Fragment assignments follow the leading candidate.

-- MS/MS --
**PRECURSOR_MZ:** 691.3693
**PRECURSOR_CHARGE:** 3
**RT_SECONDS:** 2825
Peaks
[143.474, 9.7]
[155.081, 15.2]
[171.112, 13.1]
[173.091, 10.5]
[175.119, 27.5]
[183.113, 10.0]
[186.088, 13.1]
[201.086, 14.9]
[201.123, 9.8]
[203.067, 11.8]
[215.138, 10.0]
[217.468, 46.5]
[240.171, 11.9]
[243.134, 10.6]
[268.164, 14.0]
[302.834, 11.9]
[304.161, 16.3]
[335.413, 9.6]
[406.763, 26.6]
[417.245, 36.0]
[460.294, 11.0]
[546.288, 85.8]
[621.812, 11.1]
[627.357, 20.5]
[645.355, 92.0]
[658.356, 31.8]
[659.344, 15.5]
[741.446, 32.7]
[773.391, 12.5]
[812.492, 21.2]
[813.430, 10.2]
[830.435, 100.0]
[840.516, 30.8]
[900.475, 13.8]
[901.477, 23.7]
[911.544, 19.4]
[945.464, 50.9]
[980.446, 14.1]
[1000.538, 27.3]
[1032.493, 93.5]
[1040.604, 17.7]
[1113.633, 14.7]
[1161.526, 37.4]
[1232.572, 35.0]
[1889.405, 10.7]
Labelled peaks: 175.119 (y1 +R) | 304.161 (y2 +E) | 417.245 (y3 +L) | 546.288 (y4 +E) | 645.355 (y5 +V) | 830.435 (y7 +GQ) | 945.464 (y8 +D) | 1032.493 (y9 +S) | 1161.526 (y10 +E) | 1232.572 (y11 +A) | 741.446 (b6) | 840.516 (b7 +V) | 1040.604 (b9 +AE) | 171.112 (int. VA) | 173.091 (int. AE-CO) | 186.088 (int. GQ) | 201.086 (int. AE) | 203.067 (int. SD) | 215.138 (int. EL-CO) | 243.134 (int. EL)
Putative peptide: KLKELEVAESDGQVELER
Estimated confidence: almost certain
Mods: none | Chemical formula: C88H150N24O33 | Explained intensity: 64% | Bonds covered: 11 of 17 | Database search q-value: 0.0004 | From protein: Hsp90 co-chaperone Cdc37 (Cdc37, Q61081) | Taxon: Mus musculus | Order not fixed by the main ion series: K1-E6, G12-Q13

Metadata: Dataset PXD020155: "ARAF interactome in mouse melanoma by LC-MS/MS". Source species: Mus musculus. Conditions of this sample: strain: NRAS-mutated mouse melanoma cells; material: cultured melanoma cells; medium: HAM F-12 with 10% fetal bovine serum; extract: anti-ARAF immunoprecipitation, on-bead tryptic digest. enzyme=trypsin. Peptides were fragmented with HCD and the spectra were recorded on Q Exactive HF-X.